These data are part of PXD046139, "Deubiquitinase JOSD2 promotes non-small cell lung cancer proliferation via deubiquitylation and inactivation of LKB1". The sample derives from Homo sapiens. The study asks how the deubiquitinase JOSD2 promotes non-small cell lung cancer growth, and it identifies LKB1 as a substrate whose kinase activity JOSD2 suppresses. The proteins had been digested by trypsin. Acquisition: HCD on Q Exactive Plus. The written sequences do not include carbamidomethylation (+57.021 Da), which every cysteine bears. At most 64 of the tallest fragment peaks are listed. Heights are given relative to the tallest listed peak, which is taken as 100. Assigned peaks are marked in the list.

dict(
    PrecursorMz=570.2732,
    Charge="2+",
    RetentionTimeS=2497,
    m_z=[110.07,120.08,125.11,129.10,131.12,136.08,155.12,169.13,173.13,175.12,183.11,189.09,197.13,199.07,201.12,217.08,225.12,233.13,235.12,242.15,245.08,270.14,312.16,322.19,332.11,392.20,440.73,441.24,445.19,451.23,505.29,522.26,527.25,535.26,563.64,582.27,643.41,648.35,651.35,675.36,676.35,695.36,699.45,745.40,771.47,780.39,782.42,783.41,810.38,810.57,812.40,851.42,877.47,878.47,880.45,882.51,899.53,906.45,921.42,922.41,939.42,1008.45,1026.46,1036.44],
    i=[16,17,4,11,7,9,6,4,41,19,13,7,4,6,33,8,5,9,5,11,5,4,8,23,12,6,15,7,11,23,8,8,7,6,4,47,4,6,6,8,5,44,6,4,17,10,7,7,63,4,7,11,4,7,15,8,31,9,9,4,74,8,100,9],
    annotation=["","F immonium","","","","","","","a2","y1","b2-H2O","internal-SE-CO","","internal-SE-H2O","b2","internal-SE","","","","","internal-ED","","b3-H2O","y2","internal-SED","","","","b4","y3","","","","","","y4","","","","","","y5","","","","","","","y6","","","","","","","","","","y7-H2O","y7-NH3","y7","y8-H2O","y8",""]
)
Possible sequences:
1. LSEDLMEFR | 99%
Elemental formula: C49H78N12O17S; Monoisotopic mass: 1138.5329 Da; Mass error: -0.9 ppm; Bonds covered: 8 of 8; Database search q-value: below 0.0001; Protein match: E3 ubiquitin-protein ligase TRAF7 (TRAF7, Q6Q0C0); Taxon: Homo sapiens; Precursor neutral mass: 1138.532 Da